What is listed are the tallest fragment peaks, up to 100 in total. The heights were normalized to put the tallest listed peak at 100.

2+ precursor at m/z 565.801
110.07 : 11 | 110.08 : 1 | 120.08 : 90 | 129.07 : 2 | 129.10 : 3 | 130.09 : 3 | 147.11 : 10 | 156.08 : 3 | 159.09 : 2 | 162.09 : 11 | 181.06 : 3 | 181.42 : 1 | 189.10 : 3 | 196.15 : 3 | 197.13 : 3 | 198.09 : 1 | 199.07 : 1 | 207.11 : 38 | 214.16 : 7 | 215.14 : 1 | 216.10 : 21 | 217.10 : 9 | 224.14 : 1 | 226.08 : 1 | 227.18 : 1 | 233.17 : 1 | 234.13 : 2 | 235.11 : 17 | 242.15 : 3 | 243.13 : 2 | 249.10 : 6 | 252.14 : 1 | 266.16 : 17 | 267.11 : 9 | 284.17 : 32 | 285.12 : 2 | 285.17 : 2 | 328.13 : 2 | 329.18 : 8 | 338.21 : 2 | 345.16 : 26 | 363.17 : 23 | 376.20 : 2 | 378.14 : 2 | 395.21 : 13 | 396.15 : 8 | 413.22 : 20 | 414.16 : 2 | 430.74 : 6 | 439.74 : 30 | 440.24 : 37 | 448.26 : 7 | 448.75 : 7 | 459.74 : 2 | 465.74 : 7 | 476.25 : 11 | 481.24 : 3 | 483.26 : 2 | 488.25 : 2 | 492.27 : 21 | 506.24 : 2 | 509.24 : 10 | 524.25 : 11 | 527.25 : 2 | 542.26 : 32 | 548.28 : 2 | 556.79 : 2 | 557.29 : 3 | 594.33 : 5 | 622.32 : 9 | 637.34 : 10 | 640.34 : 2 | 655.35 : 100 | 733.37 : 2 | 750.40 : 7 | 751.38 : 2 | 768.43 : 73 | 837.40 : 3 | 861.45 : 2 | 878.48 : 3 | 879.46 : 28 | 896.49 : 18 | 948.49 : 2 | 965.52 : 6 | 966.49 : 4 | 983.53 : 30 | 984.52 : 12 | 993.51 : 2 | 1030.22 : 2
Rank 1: FSQILEEHK, probability 0.99
Elemental formula: C51H79N13O16; Calculated mass: 1129.5768 Da; Matched intensity: 87%; Bond coverage: 8 of 8
Fragment assignments:
655.35: y5
120.08: imm F
768.43: y6
207.11: a2
440.24: y7-NH3++
284.17: y2
542.26: y4
983.53: y8
439.74: y7-H2O++
879.46: y7-NH3
345.16: b3-H2O
363.17: b3
216.10: SQ internal
492.27: y8++
413.22: y3
896.49: y7
235.11: b2
266.16: y2-H2O
395.21: y3-H2O
476.25: b4
110.07: imm H
524.25: y4-H2O
637.34: y5-H2O
147.11: y1
509.24: LEEH internal
267.11: EH internal
217.10: b2-H2O
329.18: SQI internal
396.15: EEH internal
448.26: a4
448.75: y7++
214.16: QI-CO internal
965.52: y8-H2O
249.10: EH-H2O internal
966.49: y8-NH3
129.10: y1-H2O
878.48: y7-H2O
242.15: QI internal
557.29: p-H2O++ iso1
130.09: y1-NH3
556.79: p-H2O++
483.26: y8-H2O++
378.14: EEH-H2O internal
243.13: LE internal
198.09: SQ-H2O internal
215.14: LE-CO internal
227.18: IL internal

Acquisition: The analysed material came from Homo sapiens. Fragmentation: HCD.